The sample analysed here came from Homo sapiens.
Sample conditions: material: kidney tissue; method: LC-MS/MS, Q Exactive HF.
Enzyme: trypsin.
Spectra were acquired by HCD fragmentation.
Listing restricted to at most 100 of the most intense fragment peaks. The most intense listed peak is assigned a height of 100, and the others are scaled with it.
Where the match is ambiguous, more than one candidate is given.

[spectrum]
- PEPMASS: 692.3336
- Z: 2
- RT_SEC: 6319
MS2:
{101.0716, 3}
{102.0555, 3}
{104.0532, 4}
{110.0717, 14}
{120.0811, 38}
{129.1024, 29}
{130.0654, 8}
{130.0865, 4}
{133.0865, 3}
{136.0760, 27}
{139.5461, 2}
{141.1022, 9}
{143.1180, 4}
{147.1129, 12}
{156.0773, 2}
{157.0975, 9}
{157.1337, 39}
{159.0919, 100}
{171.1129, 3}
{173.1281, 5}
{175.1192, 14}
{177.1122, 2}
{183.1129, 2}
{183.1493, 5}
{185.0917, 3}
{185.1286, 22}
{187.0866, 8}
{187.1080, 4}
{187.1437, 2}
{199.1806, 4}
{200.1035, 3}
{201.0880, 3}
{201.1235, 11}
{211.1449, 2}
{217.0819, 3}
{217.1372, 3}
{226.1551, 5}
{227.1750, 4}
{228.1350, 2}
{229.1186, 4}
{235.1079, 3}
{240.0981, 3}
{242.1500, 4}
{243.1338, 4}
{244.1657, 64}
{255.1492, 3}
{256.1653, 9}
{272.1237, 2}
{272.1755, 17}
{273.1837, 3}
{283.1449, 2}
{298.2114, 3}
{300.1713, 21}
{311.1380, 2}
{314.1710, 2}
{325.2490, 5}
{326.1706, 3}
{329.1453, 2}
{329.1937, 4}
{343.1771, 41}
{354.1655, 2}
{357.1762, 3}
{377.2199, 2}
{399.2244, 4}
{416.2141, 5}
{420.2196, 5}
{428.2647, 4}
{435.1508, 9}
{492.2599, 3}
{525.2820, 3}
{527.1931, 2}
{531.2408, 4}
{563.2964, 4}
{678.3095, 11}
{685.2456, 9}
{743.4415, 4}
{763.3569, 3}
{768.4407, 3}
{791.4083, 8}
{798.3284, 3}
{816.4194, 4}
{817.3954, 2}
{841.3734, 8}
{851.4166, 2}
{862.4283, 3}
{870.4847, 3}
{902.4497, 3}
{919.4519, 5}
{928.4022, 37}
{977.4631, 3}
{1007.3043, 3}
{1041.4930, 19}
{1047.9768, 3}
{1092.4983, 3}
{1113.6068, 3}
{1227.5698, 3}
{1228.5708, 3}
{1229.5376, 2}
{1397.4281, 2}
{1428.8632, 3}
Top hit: (+43.01)-LWISYFDGDPK
Chance of being right: 99%
Modified residues: carbamylation on the N-terminus | Elemental formula: C66H90N14O19 | Calculated mass: 1382.6507 Da | Error: +1.4 ppm | From protein: Alanine--tRNA ligase, mitochondrial (AARS2, Q5JTZ9) | Species: Homo sapiens | Observed mass: 1382.653 Da
Interpreted peaks:
y1: 147.1129
y2: 244.1657
y4: 416.2141
y5: 531.2408
y6: 678.3095
y7: 841.3734
y8: 928.4022
y9: 1041.4930
y10: 1227.5698
b1: 157.0975
b2: 343.1771
y1-NH3: 130.0865
y2-H2O: 226.1551
b4-H2O: 525.2820
a1: 129.1024
a3: 428.2647
int(IS-CO): 173.1281
int(IS-H2O): 183.1129
int(IS): 201.1235
int(WI-CO): 272.1755
int(YF-CO): 283.1449
int(WI): 300.1713
int(YF): 311.1380
int(FDGD): 435.1508
imm. F: 120.0811
imm. Y: 136.0760
imm. W: 159.0919
y10 M+1: 1228.5708